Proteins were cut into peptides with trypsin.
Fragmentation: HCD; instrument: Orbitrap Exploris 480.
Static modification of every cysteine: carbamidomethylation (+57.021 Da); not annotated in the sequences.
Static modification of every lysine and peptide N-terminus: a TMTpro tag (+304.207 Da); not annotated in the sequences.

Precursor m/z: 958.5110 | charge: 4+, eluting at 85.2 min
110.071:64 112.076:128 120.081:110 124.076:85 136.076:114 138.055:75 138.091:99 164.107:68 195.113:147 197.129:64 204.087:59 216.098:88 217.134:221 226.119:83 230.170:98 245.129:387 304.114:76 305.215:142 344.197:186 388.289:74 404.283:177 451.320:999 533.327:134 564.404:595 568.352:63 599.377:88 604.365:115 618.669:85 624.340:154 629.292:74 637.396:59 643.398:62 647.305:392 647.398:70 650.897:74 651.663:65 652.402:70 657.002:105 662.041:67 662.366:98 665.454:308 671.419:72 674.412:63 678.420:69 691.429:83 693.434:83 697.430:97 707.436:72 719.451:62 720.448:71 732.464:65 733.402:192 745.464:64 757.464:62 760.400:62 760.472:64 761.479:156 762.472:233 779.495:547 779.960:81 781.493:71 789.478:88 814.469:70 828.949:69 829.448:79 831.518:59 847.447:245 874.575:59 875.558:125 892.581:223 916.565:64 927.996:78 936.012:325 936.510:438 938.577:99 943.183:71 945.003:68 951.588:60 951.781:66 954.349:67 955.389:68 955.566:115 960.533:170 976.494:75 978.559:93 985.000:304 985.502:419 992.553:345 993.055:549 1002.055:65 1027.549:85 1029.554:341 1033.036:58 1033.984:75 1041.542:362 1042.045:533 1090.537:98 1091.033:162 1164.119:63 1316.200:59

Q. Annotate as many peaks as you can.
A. 120.08 is imm F, 304.11 is STD internal, 305.22 is whole tag, 344.20 is PFV internal, 404.28 is b(1)+, 451.32 is y(1)+, 533.33 is b(2)+, 564.40 is y(2)+, 604.37 is b(3)+, 647.31 is PFVSTD internal, 665.45 is y(3)+, 733.40 is b(4)+, 761.48 is y(4)-H2O+, 762.47 is y(4)-NH3+, 779.50 is y(4)+, 779.96 is b(9)-H3PO4++, 828.95 is b(9)++, 829.45 is b(5)-H2O+, 847.45 is b(5)+, 874.58 is y(5)-H2O+, 875.56 is y(5)-NH3+, 892.58 is y(5)+, 960.53 is b(6)+, 985.00 is b(12)-H3PO4++, 985.50 is b(12)-H3PO4++ isotope, 1029.55 is b(7)-H3PO4+, 1033.98 is b(12)++, 1041.54 is b(13)-H3PO4++, 1042.05 is b(13)-H3PO4++ isotope, 1090.54 is b(13)++, 1091.03 is b(13)++ isotope

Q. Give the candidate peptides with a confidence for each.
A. VEAENIS[Phospho]PKS[Phospho]QDIPFVSTDIINTLK [0.98]

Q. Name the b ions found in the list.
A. b1, b2, b3, b4, b5, b6, b9, b12 and b13.

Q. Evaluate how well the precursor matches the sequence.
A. We calculate m/z 958.5067, so the error is +4.5 ppm.

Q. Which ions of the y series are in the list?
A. y1, y2, y3, y4 and y5.

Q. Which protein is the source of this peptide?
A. Cordon-bleu protein-like 1 (COBLL1, Q53SF7), residues 432 to 456.